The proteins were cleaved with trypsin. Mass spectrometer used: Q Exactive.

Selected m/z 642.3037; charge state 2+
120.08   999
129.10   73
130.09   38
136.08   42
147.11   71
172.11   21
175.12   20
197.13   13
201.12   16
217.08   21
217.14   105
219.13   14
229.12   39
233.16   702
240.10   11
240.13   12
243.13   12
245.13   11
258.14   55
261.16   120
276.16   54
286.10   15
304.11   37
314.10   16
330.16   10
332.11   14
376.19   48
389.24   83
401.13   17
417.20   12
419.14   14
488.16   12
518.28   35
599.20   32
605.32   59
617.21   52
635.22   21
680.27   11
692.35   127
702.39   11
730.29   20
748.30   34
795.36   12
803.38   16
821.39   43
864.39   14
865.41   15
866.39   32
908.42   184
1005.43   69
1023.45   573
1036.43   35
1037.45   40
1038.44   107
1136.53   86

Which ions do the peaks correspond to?
147.11 is y1, 276.16 is y2, 389.24 is y3, 518.28 is y4, 605.32 is y5, 692.35 is y6, 821.39 is y7, 908.42 is y8, 1023.45 is y9, 1136.53 is y10, 261.16 is b2, 376.19 is b3, 129.10 is y1-H2O, 130.09 is y1-NH3, 258.14 is y2-H2O, 803.38 is y7-H2O, 1005.43 is y9-H2O, 233.16 is a2, 201.12 is internal-LD-CO, 217.08 is internal-SE, 229.12 is internal-LD, 243.13 is internal-EL, 286.10 is internal-SES-H2O, 304.11 is internal-SES, 314.10 is internal-DSE-H2O, 330.16 is internal-SEL, 332.11 is internal-DSE, 417.20 is internal-SSEL, 419.14 is internal-DSES, 120.08 is Imm-F

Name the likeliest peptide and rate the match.
FLDSESSELEK [high, 99%]

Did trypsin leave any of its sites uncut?
None.

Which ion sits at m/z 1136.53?
Identity of m/z 1136.53: y10 - the last 10 residues (LDSESSELEK), charge 1+.

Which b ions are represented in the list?
b2 and b3.